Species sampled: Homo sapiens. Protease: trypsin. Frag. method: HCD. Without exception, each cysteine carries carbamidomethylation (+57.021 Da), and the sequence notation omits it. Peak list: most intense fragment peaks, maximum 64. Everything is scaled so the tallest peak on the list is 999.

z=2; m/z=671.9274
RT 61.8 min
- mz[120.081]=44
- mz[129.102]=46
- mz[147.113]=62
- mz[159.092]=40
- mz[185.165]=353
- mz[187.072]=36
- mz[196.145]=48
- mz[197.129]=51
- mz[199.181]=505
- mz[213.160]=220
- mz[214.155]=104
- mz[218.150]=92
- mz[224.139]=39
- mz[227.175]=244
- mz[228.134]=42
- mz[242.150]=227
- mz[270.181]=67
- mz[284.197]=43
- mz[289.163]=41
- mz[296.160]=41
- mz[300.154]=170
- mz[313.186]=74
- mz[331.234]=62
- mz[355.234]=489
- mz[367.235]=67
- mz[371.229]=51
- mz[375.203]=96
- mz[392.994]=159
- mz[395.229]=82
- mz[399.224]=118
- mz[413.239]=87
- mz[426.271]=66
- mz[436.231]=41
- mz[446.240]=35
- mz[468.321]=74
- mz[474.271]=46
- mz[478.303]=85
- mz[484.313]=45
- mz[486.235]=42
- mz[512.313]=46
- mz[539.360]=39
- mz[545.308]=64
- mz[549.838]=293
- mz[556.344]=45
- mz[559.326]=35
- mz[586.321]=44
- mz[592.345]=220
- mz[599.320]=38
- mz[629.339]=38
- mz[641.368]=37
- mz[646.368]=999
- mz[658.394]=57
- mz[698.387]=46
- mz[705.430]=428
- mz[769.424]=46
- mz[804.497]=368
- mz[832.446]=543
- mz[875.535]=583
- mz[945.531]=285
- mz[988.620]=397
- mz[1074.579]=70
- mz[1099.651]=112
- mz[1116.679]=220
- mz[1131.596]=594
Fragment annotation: y1 147.113; y2 218.150; y3 331.234; y4 478.303; y5 592.345; y6 705.430; y7 804.497; y8 875.535; y9 988.620; y10 1116.679; b2 227.175; b3 355.234; b4 468.321; b5 539.360; y1-H2O 129.102; y10-NH3 1099.651; a2 199.181; VI-CO internal 185.165; VI internal 213.160; IQ-CO internal 214.155; IN internal 228.134; IQ internal 242.150; LAV internal 284.197; QLA internal 313.186; INF internal 375.203; IQLA internal 426.271; NFLA internal 446.240; VINF internal 474.271; imm(F) 120.081
Peptide call: IIQLAVINFLAK (confidence 0.99)
Modifications: none | Mass error: +1.4 ppm | Bond coverage: 10 of 11 | Taxon: Homo sapiens